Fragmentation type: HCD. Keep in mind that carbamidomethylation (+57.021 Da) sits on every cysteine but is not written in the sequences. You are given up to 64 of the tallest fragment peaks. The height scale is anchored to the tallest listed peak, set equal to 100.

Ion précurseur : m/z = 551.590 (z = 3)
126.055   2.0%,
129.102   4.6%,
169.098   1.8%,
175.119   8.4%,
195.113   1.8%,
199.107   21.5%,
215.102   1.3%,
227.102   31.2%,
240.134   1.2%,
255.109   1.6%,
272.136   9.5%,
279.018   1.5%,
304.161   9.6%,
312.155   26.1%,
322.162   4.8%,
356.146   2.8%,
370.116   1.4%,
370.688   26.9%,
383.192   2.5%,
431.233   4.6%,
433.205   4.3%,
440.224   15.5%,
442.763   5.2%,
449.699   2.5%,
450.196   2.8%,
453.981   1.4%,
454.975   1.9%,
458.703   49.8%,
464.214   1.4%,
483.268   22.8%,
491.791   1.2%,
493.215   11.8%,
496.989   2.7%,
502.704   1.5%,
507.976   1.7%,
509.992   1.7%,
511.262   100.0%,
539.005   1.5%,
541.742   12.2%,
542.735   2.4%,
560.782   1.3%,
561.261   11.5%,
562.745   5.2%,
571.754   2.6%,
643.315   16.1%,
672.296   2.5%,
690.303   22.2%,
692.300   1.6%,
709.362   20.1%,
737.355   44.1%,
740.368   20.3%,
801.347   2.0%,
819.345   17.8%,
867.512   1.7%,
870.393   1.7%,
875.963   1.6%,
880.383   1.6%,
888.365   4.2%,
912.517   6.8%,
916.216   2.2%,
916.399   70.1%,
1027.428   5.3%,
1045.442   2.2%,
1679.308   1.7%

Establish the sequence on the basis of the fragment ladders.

The neutral mass calculated from the precursor m/z 551.590 and charge 3+ is 1651.748 Da.

We read the y series from the C-terminus, starting from water plus a proton (19.018):
y1 175.119: +156.101 = R
y2 304.161: +129.042 = E
y3 433.205: +129.044 = E
y4 561.261: +128.056 = Q
y5 690.303: +129.042 = E
y6 819.345: +129.042 = E
y7 916.399: +97.054 = P
y8 1045.442: +129.043 = E
The gap from the last y ion to the whole peptide (MH+) is 607.31, which corresponds to an unresolved gap

b ions in order from the N-terminus, measured from a proton (1.007):
b2 272.136: +271.129 = a gap that fits D + R (order open)
b4 440.224: +168.088 = a gap that fits A + P (order open)
b5 511.262: +71.038 = A
b7 737.355: +226.093 = a gap that fits E + P (order open)

Across the two ladders, b 511.262 to the complement of y 1045.442: 97.06 = P

These steps get as far as [271.129][168.088]APEPEEQEER, leaving the gaps open.

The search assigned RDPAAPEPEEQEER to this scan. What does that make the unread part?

271.129 Da is RD, whose residues add up to 271.128.
168.088 Da is PA, whose residues add up to 168.090.
The whole peptide comes to 1651.744 Da, against 1651.748 measured.

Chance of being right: 0.99
Peaks accounted for: 175.12 is y(1), 304.16 is y(2), 433.21 is y(3), 561.26 is y(4), 690.30 is y(5), 819.35 is y(6), 916.40 is y(7), 458.70 is y(7)++, 1045.44 is y(8), 571.75 is y(9)++, 272.14 is b(2), 440.22 is b(4), 511.26 is b(5), 737.36 is b(7), 672.30 is y(5)-H2O, 449.70 is y(7)-H2O++, 1027.43 is y(8)-H2O, 562.75 is y(9)-H2O++, 255.11 is b(2)-NH3, 483.27 is a(5), 709.36 is a(7), 169.10 is int. PA, 199.11 is int. PE-CO, 227.10 is int. PE, 240.13 is int. PAA, 356.15 is int. EPE, 450.20 is y(7)-H2O++ iso1